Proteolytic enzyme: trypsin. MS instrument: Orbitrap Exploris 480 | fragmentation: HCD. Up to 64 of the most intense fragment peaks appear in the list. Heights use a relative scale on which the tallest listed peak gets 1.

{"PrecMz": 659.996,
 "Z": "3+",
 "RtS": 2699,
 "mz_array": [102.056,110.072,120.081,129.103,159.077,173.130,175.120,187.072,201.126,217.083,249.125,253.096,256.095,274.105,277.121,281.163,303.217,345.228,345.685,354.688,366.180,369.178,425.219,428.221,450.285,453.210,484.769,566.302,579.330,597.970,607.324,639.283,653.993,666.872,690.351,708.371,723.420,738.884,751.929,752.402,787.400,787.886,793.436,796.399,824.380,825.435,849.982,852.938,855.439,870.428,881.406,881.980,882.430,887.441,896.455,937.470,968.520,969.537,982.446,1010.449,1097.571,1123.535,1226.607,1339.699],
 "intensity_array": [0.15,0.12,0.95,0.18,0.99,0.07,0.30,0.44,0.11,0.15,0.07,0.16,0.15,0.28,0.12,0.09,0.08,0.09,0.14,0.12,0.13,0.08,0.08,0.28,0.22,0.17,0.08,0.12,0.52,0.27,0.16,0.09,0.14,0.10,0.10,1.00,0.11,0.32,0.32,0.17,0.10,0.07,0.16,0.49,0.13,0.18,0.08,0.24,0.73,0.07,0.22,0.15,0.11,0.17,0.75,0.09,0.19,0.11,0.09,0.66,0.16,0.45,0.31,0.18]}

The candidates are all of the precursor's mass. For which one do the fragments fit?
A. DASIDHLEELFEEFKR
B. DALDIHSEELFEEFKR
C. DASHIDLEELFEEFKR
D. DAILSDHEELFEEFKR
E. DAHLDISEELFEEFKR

A - DASIDHLEELFEEFKR. The b and y ions that match come to 23 for A, 17 for B, 21 for C, 17 for D and 17 for E.

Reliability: secure, 99%
Peaks accounted for: E immonium (102.056), H immonium (110.072), F immonium (120.081), a2 (159.077), internal SI-CO (173.130), y1 (175.120), b2 (187.072), internal SI (201.126), internal FE-CO (249.125), internal DH (253.096), b3-H2O (256.095), b3 (274.105), internal FE (277.121), y4-H2O^2 (281.163), y2 (303.217), y5-H2O^2 (345.685), y5^2 (354.688), internal IDH (366.180), b4-H2O (369.178), y6^2 (428.221), y3 (450.285), internal SIDH (453.210), y7^2 (484.769), y4 (579.330), y14^3 (597.970), b6 (639.283), p-H2O^3 (653.993), y5 (708.371), y11^2 (738.884), y12-H2O^2 (787.400), y12-NH3^2 (787.886), y12^2 (796.399), y13^2 (852.938), y6 (855.439), b8 (881.406), y14-H2O^2 (887.441), y14^2 (896.455), y7 (968.520), b9 (1010.449), y8 (1097.571), b10 (1123.535), y9 (1226.607), y10 (1339.699)